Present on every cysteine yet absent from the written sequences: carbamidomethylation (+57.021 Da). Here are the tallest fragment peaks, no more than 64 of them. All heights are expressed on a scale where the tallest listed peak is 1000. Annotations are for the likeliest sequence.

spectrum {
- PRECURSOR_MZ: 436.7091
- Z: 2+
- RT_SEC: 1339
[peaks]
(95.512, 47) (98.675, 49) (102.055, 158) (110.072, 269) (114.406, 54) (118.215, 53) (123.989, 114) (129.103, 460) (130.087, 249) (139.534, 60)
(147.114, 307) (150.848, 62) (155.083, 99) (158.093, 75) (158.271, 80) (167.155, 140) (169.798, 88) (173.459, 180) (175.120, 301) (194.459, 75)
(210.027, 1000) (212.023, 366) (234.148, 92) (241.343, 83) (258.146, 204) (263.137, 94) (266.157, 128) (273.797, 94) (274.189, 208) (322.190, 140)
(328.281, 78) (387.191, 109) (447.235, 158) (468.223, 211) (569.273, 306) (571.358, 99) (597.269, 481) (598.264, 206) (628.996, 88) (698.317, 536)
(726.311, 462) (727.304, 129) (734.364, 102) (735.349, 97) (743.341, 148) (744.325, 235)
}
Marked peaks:
- 147.114: y1
- 744.325: y6
- 468.223: b4
- 597.269: b5
- 726.311: b6
- 129.103: y1-H2O
- 130.087: y1-NH3
- 258.146: y2-H2O
- 387.191: y3-H2O
- 727.304: y6-NH3
- 569.273: a5
- 698.317: a6
- 102.055: immonium E
- 110.072: immonium H
Candidates, best first:
  KHDSEEK (high)
Molecular formula: C35H57N11O15 | Error: +0.1 ppm | Backbone bonds with an ion: 4 of 6 | Residues the ladder does not order: H2-S4

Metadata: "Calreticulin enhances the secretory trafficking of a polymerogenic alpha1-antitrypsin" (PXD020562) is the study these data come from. The sample was taken from Homo sapiens. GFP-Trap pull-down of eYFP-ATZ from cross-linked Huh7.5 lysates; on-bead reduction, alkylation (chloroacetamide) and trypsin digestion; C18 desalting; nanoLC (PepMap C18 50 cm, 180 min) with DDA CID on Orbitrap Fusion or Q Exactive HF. Enzyme: trypsin. How were the ions fragmented? By HCD.